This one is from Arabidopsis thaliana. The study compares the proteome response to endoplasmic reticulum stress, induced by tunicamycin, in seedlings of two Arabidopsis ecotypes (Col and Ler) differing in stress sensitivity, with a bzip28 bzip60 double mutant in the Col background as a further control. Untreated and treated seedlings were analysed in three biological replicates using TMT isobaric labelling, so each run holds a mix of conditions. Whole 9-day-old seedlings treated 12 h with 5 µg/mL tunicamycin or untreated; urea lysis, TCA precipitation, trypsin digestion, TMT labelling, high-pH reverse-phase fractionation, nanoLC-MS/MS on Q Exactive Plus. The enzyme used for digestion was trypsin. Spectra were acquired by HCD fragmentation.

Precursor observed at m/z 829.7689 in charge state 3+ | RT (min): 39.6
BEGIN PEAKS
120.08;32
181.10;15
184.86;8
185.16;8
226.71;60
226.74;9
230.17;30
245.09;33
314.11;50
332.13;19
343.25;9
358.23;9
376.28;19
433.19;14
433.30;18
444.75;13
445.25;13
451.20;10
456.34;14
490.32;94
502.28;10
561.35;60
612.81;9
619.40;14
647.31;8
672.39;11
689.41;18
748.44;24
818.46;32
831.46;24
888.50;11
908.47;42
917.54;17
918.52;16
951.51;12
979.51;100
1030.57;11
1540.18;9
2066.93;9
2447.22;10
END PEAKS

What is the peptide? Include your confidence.
  [+229.1629]-LLYEC[+57.0215]APM[+15.9949]SFIVEQAGGK[+229.1629] [confident, 99%]

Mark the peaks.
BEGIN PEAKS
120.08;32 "immonium F"
181.10;15 "?"
184.86;8 "?"
185.16;8 "?"
226.71;60 "?"
226.74;9 "?"
230.17;30 "cleaved tag"
245.09;33 "int. PM[+15.9949]"
314.11;50 "int. PM[+15.9949]S-H2O"
332.13;19 "int. PM[+15.9949]S"
343.25;9 "b1"
358.23;9 "?"
376.28;19 "y1"
433.19;14 "?"
433.30;18 "y2"
444.75;13 "?"
445.25;13 "?"
451.20;10 "?"
456.34;14 "b2"
490.32;94 "y3"
502.28;10 "?"
561.35;60 "y4"
612.81;9 "?"
619.40;14 "b3"
647.31;8 "?"
672.39;11 "y5-NH3"
689.41;18 "y5"
748.44;24 "b4"
818.46;32 "y6"
831.46;24 "?"
888.50;11 "?"
908.47;42 "b5"
917.54;17 "y7"
918.52;16 "?"
951.51;12 "a6"
979.51;100 "b6"
1030.57;11 "?"
1540.18;9 "?"
2066.93;9 "?"
2447.22;10 "?"
END PEAKS

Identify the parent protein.
Fructose-1,6-bisphosphatase 1, chloroplastic (CFBP1, P25851), residues 362 to 379; it is shared, with other genes numbering 1.

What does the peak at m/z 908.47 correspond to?
The ion observed at m/z 908.47 is b5. It represents the first 5 residues (LLYEC), charge 1+.

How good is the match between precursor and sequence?
From the calculated m/z, 829.7724, an error of -4.3 ppm follows.